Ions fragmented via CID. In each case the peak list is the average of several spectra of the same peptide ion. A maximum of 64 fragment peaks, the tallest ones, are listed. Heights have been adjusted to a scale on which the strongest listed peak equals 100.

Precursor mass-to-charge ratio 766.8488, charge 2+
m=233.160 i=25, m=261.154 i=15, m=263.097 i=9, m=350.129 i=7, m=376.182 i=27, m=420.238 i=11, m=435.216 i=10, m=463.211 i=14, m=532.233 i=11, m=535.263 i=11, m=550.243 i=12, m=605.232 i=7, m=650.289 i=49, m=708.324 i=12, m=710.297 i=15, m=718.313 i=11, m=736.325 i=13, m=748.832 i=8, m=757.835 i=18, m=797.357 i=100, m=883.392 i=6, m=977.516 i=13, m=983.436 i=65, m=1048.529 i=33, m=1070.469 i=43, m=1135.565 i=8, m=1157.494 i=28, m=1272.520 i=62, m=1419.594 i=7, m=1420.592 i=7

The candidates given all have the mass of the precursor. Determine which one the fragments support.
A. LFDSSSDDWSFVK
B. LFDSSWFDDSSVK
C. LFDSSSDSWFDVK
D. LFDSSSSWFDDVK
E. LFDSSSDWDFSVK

Choice B (LFDSSWFDDSSVK). Matched b and y ions by option: 10 for A, 16 for B, 10 for C, 10 for D and 10 for E.

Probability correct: 0.99
Identified fragments: y7 (797.357) | y8 (983.436) | y11 (1272.520) | y6 (650.289) | y9 (1070.469) | y10 (1157.494) | b3 (376.182) | a2 (233.160) | precursor-H2O++ (757.835) | b2 (261.154) | y12++ (710.297) | b4 (463.211) | b6 (736.325) | a6 (708.324) | b5 (550.243) | y4 (420.238) | b5-H2O (532.233) | b6-H2O (718.313) | y5 (535.263) | a4 (435.216) | FD internal (263.097) | FDS internal (350.129) | y12 isotope (1420.592) | y12 (1419.594) | b7 (883.392)